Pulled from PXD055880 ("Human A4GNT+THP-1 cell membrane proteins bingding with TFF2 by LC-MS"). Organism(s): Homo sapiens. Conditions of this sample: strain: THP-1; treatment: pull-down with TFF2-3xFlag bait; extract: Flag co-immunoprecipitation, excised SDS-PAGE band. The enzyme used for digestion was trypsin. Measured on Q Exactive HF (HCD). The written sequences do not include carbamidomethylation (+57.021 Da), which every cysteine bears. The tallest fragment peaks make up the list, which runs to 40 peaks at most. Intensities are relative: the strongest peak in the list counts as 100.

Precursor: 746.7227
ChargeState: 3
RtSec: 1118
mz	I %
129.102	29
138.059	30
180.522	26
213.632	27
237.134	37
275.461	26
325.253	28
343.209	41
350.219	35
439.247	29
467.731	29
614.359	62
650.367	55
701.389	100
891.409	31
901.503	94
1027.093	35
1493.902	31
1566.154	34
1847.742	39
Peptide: VHLSNVGPEM[Oxidation]TGVTVSGLTPAR
Estimated probability: 0.90
Could also be: n/a
Elemental formula: C95H160N28O32S; Calculated mass: 2237.1474 Da; Mass error: -0.5 ppm; Matched intensity: 52%; Backbone bonds with an ion: 7 of 21; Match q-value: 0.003; Source protein: Protein sidekick-1 (SDK1, Q7Z5N4); Position in protein: 716-737; Organism: Homo sapiens; Observed mass: 2237.146 Da; Residues the ladder does not order: V1-H2, S4-V6, G7-V13, T14-V15, G17-T19, P20-R22
Peak assignments: y7 (701.389), y9 (901.503), y6 (614.359), b6 (650.367), y3 (343.209), b2 (237.134), b3 (350.219)